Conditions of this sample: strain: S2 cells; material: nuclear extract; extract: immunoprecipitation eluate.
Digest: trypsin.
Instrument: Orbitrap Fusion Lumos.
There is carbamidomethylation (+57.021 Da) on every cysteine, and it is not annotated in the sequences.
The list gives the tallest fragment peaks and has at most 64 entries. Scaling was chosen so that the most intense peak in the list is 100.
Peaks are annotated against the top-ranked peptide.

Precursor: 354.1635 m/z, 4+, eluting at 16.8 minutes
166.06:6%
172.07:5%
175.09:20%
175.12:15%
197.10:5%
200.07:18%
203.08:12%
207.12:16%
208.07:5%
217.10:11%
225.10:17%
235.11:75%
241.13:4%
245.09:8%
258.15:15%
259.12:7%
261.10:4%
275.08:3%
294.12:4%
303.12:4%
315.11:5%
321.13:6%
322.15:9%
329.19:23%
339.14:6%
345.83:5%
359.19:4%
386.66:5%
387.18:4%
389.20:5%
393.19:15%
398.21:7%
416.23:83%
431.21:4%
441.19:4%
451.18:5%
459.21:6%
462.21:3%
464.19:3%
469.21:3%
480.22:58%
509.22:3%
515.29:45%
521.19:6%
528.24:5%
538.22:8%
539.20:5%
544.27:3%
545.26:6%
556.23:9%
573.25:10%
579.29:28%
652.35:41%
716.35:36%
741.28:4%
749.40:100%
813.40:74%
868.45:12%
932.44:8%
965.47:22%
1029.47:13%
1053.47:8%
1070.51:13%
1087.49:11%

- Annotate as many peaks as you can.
  y1 (175.12) | y2 (322.15) | y3 (393.19) | y3++ (197.10) | y4 (480.22) | y5 (579.29) | y6 (716.35) | y7 (813.40) | y2-CH4SO (258.15) | y3-CH4SO (329.19) | y4-CH4SO (416.23) | y4-H2O (462.21) | y5-CH4SO (515.29) | y6-CH4SO (652.35) | y7-CH4SO (749.40) | y7-H2O++ (398.21) | y8-H2O (932.44) | b2-H2O (245.09) | a2 (235.11) | int. NSH-H2O (321.13) | int. NSH (339.14) | int. SHPH (459.21)

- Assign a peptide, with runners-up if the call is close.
    DFNSHPHVSAM(+15.99)R (confidence 99%)

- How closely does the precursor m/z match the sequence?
  The calculated m/z equals 354.1637; accordingly, the error equals -0.5 ppm.